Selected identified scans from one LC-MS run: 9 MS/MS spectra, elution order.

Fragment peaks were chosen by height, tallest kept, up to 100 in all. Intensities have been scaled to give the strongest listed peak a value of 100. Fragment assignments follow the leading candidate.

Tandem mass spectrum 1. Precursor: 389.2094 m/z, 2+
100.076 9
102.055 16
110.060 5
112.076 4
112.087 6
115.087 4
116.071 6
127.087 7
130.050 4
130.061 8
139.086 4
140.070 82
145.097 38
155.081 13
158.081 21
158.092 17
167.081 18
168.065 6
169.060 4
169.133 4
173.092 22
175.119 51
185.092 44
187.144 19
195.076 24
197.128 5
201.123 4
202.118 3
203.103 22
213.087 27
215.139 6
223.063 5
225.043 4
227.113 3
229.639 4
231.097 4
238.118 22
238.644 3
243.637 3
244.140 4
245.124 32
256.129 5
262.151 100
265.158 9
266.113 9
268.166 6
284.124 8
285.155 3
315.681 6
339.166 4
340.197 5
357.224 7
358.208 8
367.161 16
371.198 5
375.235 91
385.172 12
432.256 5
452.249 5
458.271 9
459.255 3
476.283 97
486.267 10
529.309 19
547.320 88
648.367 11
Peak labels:
* 175.119 = y1
* 262.151 = y2
* 375.235 = y3
* 476.283 = y4
* 238.644 = y4^2
* 547.320 = y5
* 648.367 = y6
* 231.097 = b2
* 158.092 = y1-17
* 244.140 = y2-18
* 245.124 = y2-17
* 357.224 = y3-18
* 358.208 = y3-17
* 458.271 = y4-18
* 459.255 = y4-17
* 229.639 = y4-18^2
* 529.309 = y5-18
* 265.158 = y5-18^2
* 315.681 = y6-18^2
* 213.087 = b2-18
* 284.124 = b3-18
* 385.172 = b4-18
* 102.055 = a1
* 203.103 = a2
* 145.097 = internal-TA-28
* 155.081 = internal-TA-18
* 173.092 = internal-TA
* 187.144 = internal-TL-28
* 197.128 = internal-TL-18
* 201.123 = internal-LS
* 215.139 = internal-TL
* 112.087 = imm. R-17
Potential peptides:
#1 ETATLSR: very high
Error: +1.8 ppm | Share of listed intensity explained: 68% | Source protein: Photosystem II protein PsbQ (Synpcc7942_1678, Q31ML1) | Neutral mass: 776.404 Da

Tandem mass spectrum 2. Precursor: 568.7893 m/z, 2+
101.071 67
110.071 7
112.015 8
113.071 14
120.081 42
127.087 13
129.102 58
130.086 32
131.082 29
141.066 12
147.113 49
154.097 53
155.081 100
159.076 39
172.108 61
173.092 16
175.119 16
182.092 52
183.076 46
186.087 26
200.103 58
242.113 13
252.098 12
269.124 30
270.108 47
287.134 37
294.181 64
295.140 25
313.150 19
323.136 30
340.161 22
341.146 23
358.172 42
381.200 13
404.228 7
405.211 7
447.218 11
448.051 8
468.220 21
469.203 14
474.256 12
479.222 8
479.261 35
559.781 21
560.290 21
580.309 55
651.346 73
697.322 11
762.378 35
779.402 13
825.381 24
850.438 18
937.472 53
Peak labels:
* 147.113 = y1
* 294.181 = y2
* 479.261 = y4
* 580.309 = y5
* 651.346 = y6
* 779.402 = y7
* 850.438 = y8
* 937.472 = y9
* 200.103 = b2
* 287.134 = b3
* 358.172 = b4
* 129.102 = y1-18
* 130.086 = y1-17
* 404.228 = y3-18
* 405.211 = y3-17
* 762.378 = y7-17
* 381.200 = y7-18^2
* 182.092 = b2-18
* 183.076 = b2-17
* 269.124 = b3-18
* 270.108 = b3-17
* 340.161 = b4-18
* 341.146 = b4-17
* 468.220 = b5-18
* 469.203 = b5-17
* 697.322 = b8-18
* 825.381 = b9-18
* 101.071 = a1
* 172.108 = a2
* 559.781 = parent-18^2
* 131.082 = internal-AS-28
* 141.066 = internal-AS-18
* 155.081 = internal-AT-18
* 159.076 = internal-AS
* 173.092 = internal-AT
* 186.087 = internal-GQ
* 120.081 = imm. F
Potential peptides:
#1 QASAQATGQFK: very high
Error: +1.6 ppm | Share of listed intensity explained: 83% | Neutral mass: 1135.564 Da

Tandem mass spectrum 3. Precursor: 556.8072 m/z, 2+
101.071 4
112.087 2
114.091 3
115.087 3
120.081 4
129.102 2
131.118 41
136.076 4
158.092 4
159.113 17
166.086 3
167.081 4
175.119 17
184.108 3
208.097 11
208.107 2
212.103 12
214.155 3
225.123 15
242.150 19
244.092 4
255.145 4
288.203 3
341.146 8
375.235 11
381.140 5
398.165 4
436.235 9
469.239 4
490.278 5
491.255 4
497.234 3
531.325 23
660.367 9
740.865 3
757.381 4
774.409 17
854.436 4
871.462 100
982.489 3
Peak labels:
* 175.119 = y1
* 288.203 = y2
* 375.235 = y3
* 531.325 = y5
* 660.367 = y6
* 774.409 = y7
* 871.462 = y8
* 436.235 = y8^2
* 242.150 = b2
* 158.092 = y1-17
* 757.381 = y7-17
* 854.436 = y8-17
* 982.489 = y9-17
* 491.255 = y9-18^2
* 225.123 = b2-17
* 214.155 = a2
* 184.108 = internal-PN-28
* 212.103 = internal-PN
* 244.092 = internal-NE
* 341.146 = internal-PNE
* 398.165 = internal-PNEG
* 497.234 = internal-PNEGV
* 101.071 = imm. Q
* 112.087 = imm. R-17
Potential peptides:
#1 IQPNEGVSLR: very high
Error: +1.1 ppm | Share of listed intensity explained: 72% | Source protein: Glucose-6-phosphate 1-dehydrogenase (zwf, P29686) | Neutral mass: 1111.600 Da

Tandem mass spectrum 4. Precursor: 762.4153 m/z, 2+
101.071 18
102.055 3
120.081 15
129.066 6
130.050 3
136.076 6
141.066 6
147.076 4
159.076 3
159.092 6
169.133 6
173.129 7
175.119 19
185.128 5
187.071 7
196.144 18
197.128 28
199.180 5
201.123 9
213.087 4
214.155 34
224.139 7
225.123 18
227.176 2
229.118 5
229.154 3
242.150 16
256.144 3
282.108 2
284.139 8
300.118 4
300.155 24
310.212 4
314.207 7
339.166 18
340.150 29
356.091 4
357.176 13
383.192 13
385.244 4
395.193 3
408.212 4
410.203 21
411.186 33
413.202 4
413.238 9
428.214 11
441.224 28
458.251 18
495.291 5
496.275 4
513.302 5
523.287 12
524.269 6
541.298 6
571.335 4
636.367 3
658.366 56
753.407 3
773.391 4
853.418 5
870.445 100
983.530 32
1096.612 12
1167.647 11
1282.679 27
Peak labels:
* 175.119 = y1
* 458.251 = y3
* 571.335 = y4
* 658.366 = y5
* 773.391 = y6
* 870.445 = y7
* 983.530 = y8
* 1096.612 = y9
* 1167.647 = y10
* 1282.679 = y11
* 242.150 = b2
* 357.176 = b3
* 428.214 = b4
* 541.298 = b5
* 441.224 = y3-17
* 853.418 = y7-17
* 224.139 = b2-18
* 225.123 = b2-17
* 339.166 = b3-18
* 340.150 = b3-17
* 410.203 = b4-18
* 411.186 = b4-17
* 523.287 = b5-18
* 524.269 = b5-17
* 636.367 = b6-18
* 101.071 = a1
* 214.155 = a2
* 513.302 = a5
* 753.407 = parent-18^2
* 159.076 = internal-DA-28
* 173.129 = internal-SL-28
* 185.128 = internal-AL
* 187.071 = internal-DA
* 199.180 = internal-LL-28
* 201.123 = internal-SL
* 213.087 = internal-PD
* 227.176 = internal-LL
* 229.118 = internal-LD
* 256.144 = internal-PW-28
* 282.108 = internal-PDS-18
* 284.139 = internal-PW
* 300.118 = internal-PDS
* 300.155 = internal-LDA
* 413.202 = internal-LPDS
* 413.238 = internal-LDAL
* 159.092 = imm. W
Potential peptides:
#1 QLDALLPDSLPWR: very high
Error: +1.1 ppm | Share of listed intensity explained: 82% | Source protein: Aminotransferase (Synpcc7942_2258, Q31KY1) | Neutral mass: 1522.816 Da

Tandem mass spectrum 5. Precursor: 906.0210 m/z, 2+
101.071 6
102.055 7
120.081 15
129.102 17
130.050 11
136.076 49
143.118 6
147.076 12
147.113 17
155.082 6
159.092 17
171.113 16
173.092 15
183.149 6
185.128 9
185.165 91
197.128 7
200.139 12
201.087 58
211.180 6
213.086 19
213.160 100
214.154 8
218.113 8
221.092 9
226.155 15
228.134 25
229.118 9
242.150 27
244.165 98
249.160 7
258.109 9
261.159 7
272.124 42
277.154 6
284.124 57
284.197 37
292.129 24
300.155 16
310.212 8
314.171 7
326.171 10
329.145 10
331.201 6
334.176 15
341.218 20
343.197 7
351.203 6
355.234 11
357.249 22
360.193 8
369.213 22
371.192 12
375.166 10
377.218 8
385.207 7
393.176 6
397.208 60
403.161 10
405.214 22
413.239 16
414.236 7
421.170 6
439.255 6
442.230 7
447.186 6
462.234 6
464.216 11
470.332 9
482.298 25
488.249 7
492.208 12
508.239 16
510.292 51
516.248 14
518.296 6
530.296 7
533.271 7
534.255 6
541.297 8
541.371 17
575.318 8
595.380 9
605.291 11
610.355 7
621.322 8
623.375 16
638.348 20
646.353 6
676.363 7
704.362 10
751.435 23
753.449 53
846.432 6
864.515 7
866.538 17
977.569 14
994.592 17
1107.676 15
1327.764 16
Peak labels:
* 147.113 = y1
* 244.165 = y2
* 357.249 = y3
* 470.332 = y4
* 541.371 = y5
* 753.449 = y7
* 866.538 = y8
* 994.592 = y9
* 1107.676 = y10
* 1327.764 = y12
* 213.160 = b2
* 284.197 = b3
* 413.239 = b4
* 541.297 = b6
* 704.362 = b7
* 129.102 = y1-18
* 226.155 = y2-18
* 977.569 = y9-17
* 185.165 = a2
* 676.363 = a7
* 258.109 = internal-EAG
* 272.124 = internal-AEA
* 284.124 = internal-PDA
* 292.129 = internal-AGY
* 300.155 = internal-VAE
* 326.171 = internal-LPD
* 329.145 = internal-AEAG
* 334.176 = internal-GYI
* 355.234 = internal-IQL
* 371.192 = internal-VAEA
* 397.208 = internal-LPDA
* 405.214 = internal-YIQ
* 421.170 = internal-EAGY
* 462.234 = internal-GYIQ
* 510.292 = internal-PDALL
* 518.296 = internal-YIQL
* 101.071 = imm. Q
* 102.055 = imm. E
* 136.076 = imm. Y
Potential peptides:
#1 LVAEAGYIQLPDALLPK: very high
Error: +1.9 ppm | Share of listed intensity explained: 59% | Source protein: Phosphate-binding protein (Synpcc7942_2444, Q31KE5) | Neutral mass: 1810.027 Da

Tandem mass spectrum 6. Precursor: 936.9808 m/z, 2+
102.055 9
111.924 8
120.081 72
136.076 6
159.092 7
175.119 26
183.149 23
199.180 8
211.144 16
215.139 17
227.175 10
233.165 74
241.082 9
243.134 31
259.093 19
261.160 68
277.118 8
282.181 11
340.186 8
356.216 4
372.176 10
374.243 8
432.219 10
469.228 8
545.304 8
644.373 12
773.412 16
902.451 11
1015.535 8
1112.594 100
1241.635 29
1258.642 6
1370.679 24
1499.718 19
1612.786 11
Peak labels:
* 175.119 = y1
* 432.219 = y3
* 545.304 = y4
* 644.373 = y5
* 773.412 = y6
* 902.451 = y7
* 1015.535 = y8
* 1112.594 = y9
* 1241.635 = y10
* 1370.679 = y11
* 1499.718 = y12
* 261.160 = b2
* 374.243 = b3
* 233.165 = a2
* 183.149 = internal-PL-28
* 199.180 = internal-LL-28
* 211.144 = internal-PL
* 215.139 = internal-LE-28
* 227.175 = internal-LL
* 241.082 = internal-EE-18
* 243.134 = internal-LE
* 259.093 = internal-EE
* 340.186 = internal-EPL
* 356.216 = internal-LLE
* 372.176 = internal-LEE
* 469.228 = internal-EEPL
* 102.055 = imm. E
* 120.081 = imm. F
Potential peptides:
#1 FLLEEEPLEEVLQER: very high
Error: -2.5 ppm | Share of listed intensity explained: 92% | Source protein: DUF2488 family protein (Synpcc7942_0988, Q31PK1) | Neutral mass: 1871.947 Da

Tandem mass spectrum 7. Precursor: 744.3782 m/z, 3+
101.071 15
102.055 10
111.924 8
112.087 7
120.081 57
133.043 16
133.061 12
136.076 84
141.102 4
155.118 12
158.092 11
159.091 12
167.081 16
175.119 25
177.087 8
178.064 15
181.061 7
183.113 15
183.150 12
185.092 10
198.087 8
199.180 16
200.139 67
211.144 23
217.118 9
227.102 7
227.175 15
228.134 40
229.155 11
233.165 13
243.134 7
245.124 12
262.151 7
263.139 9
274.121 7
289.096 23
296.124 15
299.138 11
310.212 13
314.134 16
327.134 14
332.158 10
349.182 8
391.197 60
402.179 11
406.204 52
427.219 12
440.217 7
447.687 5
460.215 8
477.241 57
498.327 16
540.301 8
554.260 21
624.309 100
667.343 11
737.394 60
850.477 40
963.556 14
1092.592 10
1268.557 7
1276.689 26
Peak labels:
* 175.119 = y1
* 262.151 = y2
* 349.182 = y3
* 406.204 = y4
* 477.241 = y5
* 624.309 = y6
* 737.394 = y7
* 850.477 = y8
* 963.556 = y9
* 1276.689 = y12
* 228.134 = b2
* 391.197 = b3
* 554.260 = b4
* 667.343 = b5
* 1268.557 = b10
* 158.092 = y1-17
* 245.124 = y2-17
* 332.158 = y3-17
* 460.215 = y5-17
* 200.139 = a2
* 167.081 = internal-PS-18
* 185.092 = internal-PS
* 199.180 = internal-IL-28
* 227.175 = internal-IL
* 243.134 = internal-EI
* 274.121 = internal-IC(cam)
* 289.096 = internal-C(cam)Q
* 296.124 = internal-PSE-18
* 299.138 = internal-YY-28
* 314.134 = internal-PSE
* 327.134 = internal-YY
* 402.179 = internal-IC(cam)Q
* 427.219 = internal-PSEI
* 440.217 = internal-LYY
* 540.301 = internal-PSEIL
* 101.071 = imm. Q
* 102.055 = imm. E
* 112.087 = imm. R-17
* 120.081 = imm. F
* 133.043 = imm. C(cam)
* 136.076 = imm. Y
Potential peptides:
#1 NLYYIC(cam)QPSEILIFAGSSR: very high
Error: +1.6 ppm | Share of listed intensity explained: 82% | Source protein: Band 7 protein (SEA0027, Q54704) | Neutral mass: 2230.113 Da

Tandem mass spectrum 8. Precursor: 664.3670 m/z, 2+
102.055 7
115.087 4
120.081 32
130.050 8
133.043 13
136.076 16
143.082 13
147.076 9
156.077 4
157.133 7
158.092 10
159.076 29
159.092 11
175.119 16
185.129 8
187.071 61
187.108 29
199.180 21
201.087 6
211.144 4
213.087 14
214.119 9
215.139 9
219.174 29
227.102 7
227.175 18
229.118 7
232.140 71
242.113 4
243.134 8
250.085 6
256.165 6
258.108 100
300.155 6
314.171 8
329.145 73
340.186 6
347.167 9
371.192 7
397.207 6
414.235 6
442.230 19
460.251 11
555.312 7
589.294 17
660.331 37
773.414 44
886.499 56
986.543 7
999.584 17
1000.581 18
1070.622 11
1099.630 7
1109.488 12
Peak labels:
* 175.119 = y1
* 232.140 = y2
* 347.167 = y3
* 460.251 = y4
* 589.294 = y5
* 660.331 = y6
* 773.414 = y7
* 886.499 = y8
* 999.584 = y9
* 1070.622 = y10
* 187.071 = b2
* 258.108 = b3
* 329.145 = b4
* 442.230 = b5
* 555.312 = b6
* 158.092 = y1-17
* 159.076 = a2
* 414.235 = a5
* 115.087 = internal-AA-28
* 143.082 = internal-AA
* 157.133 = internal-AI-28
* 185.129 = internal-AI
* 199.180 = internal-IL-28
* 201.087 = internal-AE
* 214.119 = internal-AAA
* 215.139 = internal-EL-28
* 227.175 = internal-IL
* 229.118 = internal-LD
* 243.134 = internal-EL
* 256.165 = internal-AAI
* 314.171 = internal-LAE
* 102.055 = imm. E
* 1000.581 = y9 M+1
Potential peptides:
#1 DAAAILLAELDGR: very high
Error: +3.9 ppm | Share of listed intensity explained: 76% | Neutral mass: 1326.719 Da

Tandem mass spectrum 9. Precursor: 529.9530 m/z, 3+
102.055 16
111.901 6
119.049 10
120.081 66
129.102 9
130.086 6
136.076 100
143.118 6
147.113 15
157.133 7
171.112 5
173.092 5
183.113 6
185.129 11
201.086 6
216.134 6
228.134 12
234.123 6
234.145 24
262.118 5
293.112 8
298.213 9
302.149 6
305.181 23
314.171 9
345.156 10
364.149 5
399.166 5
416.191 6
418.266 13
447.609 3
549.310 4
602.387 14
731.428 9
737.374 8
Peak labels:
* 147.113 = y1
* 234.145 = y2
* 305.181 = y3
* 418.266 = y4
* 602.387 = y6
* 731.428 = y7
* 228.134 = b2
* 129.102 = y1-18
* 130.086 = y1-17
* 216.134 = y2-18
* 157.133 = internal-AL-28
* 173.092 = internal-TA
* 185.129 = internal-AL
* 201.086 = internal-EA
* 234.123 = internal-NF-28
* 262.118 = internal-NF
* 293.112 = internal-YE
* 298.213 = internal-ALL
* 314.171 = internal-EAL
* 364.149 = internal-YEA
* 102.055 = imm. E
* 120.081 = imm. F
* 136.076 = imm. Y
Potential peptides:
#1 INFTAFYEALLASK: very high
Error: +1.7 ppm | Share of listed intensity explained: 84% | Source protein: Transcriptional regulator AbrB (Synpcc7942_1969, Q31LS0) | Neutral mass: 1586.837 Da

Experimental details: The sample material stems from Synechococcus elongatus PCC 7942 = FACHB-805. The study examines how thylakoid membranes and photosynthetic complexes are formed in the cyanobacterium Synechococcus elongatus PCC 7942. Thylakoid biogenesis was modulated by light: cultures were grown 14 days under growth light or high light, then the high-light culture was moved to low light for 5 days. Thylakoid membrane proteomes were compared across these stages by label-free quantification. Experimental condition: strain: PCC 7942; material: isolated thylakoid membranes; genotype: wild type; medium: BG11; treatment: growth light (40 µmol photons m-2 s-1); time: 14 days. Digested with trypsin. The instrument used was Q Exactive.